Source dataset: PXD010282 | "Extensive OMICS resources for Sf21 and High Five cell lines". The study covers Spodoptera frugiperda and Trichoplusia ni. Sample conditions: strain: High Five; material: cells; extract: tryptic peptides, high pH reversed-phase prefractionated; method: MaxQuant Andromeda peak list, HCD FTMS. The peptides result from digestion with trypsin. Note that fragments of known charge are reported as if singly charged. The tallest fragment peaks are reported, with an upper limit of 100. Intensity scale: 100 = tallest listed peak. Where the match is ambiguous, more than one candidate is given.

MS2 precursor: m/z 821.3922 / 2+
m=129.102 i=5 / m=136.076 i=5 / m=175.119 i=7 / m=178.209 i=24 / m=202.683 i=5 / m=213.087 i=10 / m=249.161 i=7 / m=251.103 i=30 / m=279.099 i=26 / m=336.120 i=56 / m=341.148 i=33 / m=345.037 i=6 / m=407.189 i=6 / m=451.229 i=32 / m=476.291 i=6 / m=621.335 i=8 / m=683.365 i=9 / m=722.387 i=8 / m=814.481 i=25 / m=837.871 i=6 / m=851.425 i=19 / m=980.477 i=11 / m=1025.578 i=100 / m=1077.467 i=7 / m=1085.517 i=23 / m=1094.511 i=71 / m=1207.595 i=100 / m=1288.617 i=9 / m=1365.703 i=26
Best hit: DYGVLNEETGIP[+15.9949]YR 75%
Annotated peaks: 136.076 is imm. Y | 175.119 is y1 | 251.103 is a2 | 279.099 is b2 | 336.120 is b3 | 451.229 is y3 | 621.335 is y5 | 722.387 is y6 | 851.425 is y7 | 980.477 is y8 | 1094.511 is y9 | 1207.595 is y10